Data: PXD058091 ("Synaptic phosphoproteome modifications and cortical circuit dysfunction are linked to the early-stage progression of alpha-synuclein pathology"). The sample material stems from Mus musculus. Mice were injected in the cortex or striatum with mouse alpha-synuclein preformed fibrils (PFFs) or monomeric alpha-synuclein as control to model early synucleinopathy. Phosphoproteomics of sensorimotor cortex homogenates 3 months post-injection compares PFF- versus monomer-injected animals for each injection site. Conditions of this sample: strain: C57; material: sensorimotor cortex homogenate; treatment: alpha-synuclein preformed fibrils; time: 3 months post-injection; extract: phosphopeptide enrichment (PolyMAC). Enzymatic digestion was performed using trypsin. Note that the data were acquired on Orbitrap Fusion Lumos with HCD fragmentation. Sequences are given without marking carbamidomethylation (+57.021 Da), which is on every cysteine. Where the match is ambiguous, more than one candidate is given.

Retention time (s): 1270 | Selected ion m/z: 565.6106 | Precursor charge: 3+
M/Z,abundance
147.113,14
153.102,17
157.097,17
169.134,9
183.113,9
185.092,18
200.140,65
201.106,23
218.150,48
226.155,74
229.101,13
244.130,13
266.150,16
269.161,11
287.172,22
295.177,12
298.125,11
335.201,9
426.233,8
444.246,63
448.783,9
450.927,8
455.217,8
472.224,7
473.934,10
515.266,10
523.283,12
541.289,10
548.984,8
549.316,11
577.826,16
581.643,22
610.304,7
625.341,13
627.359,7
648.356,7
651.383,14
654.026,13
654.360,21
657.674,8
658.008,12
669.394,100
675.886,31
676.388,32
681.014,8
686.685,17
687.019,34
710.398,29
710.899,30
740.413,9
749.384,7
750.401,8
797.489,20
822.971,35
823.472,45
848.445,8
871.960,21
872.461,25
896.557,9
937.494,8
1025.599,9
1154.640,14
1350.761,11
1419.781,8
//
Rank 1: EEVTELMSQIETSAK (prob. 60%); anything else (prob. 40%)
Measured neutral mass: 1693.810 Da
Peaks accounted for: 147.113 (y1); 200.140 (y2-H2O); 218.150 (y2); 287.172 (y3-H2O); 610.304 (y11-NH3²⁺); 648.356 (y6)